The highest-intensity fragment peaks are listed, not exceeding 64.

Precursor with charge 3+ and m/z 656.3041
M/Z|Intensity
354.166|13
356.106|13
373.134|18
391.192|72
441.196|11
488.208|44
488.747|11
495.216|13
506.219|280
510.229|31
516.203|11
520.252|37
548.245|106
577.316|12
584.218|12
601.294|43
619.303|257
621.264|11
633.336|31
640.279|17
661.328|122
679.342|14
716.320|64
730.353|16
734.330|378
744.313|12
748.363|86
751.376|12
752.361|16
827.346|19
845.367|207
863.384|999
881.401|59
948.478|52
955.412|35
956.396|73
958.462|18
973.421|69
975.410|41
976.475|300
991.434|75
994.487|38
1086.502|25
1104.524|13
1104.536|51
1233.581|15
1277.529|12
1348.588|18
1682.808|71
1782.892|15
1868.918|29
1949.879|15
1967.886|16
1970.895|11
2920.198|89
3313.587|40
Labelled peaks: none made
Likeliest peptide: unknown

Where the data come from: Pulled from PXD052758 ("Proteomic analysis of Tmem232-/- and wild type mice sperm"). Taxonomy: Mus musculus. Sample details: material: sperm from caudal epididymis; time: 8 weeks old; multiplexed genotypes: Tmem232 knockout and wild type. Proteolysis: trypsin. Run on timsTOF Pro. Multiply charged fragments may be listed at their singly charged m/z, since the data were charge-deconvoluted.